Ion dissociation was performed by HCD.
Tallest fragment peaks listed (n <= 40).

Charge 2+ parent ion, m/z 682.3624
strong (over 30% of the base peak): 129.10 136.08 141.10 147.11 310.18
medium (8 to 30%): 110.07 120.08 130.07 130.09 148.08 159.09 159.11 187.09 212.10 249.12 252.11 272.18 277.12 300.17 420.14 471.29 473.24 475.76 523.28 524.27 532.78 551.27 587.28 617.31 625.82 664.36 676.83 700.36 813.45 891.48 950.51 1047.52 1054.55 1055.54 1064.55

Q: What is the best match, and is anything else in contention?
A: LWNHLLNYYK - 99%

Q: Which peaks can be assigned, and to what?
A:
136.08  Imm-Y
147.11  y1+
129.10  y1-H2O+
310.18  y2+
272.18  a2+
130.09  y1-NH3+
1064.55  y8+
300.17  b2+
950.51  y7+
110.07  Imm-H
813.45  y6+
700.36  y5+
532.78  y8++
1054.55  b8+
159.09  Imm-W
625.82  y9++
252.11  int NH
587.28  y4+
664.36  b5+
891.48  b7+
551.27  b4+
617.31  y9-NH3++
524.27  y8-NH3++
475.76  y7++
473.24  y3+
1047.52  y8-NH3+

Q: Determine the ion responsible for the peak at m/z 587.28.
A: For m/z 587.28, the assignment is y4+: the last 4 residues (NYYK), charge 1+.

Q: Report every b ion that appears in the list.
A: b2, b4, b5, b7 and b8.